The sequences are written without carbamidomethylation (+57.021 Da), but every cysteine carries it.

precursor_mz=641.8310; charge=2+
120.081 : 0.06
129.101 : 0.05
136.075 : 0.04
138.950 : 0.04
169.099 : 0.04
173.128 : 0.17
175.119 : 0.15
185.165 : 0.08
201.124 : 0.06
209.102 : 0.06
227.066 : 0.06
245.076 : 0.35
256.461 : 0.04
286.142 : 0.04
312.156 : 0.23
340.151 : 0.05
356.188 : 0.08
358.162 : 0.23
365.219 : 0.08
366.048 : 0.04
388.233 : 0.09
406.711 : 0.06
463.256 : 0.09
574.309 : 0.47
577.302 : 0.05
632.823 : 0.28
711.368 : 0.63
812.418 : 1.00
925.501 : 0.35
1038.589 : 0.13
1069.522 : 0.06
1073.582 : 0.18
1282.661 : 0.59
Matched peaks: 175.119 = y1 +R; 388.233 = y3 +NV; 574.309 = y4 +W; 711.368 = y5 +H; 356.188 = y5²⁺; 812.418 = y6 +T; 406.711 = y6²⁺; 925.501 = y7 +L; 463.256 = y7²⁺; 1038.589 = y8 +L; 577.302 = y9²⁺ +D; 245.076 = b2 +ED; 358.162 = b3 +L; 227.066 = b2-H2O; 340.151 = b3-H2O; 632.823 = prec-H2O²⁺; 1282.661 = prec
Sequence: EDLLTHWNVR
Chance of being right: 0.99
Close rivals: -
Chemical formula: C57H87N17O17
Mass error: +0.7 ppm
Organism: Trichoplusia ni
Measured neutral mass: 1281.647 Da
Stretches of unproven order: N8-V9

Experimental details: Species listed for the study: Spodoptera frugiperda and Trichoplusia ni. Recorded for this sample: strain: High Five; material: cells; extract: tryptic peptides, high pH reversed-phase prefractionated; method: MaxQuant Andromeda peak list, HCD FTMS. The protease here was trypsin. Fragment m/z values are singly charged equivalents where a charge could be assigned, and as recorded otherwise.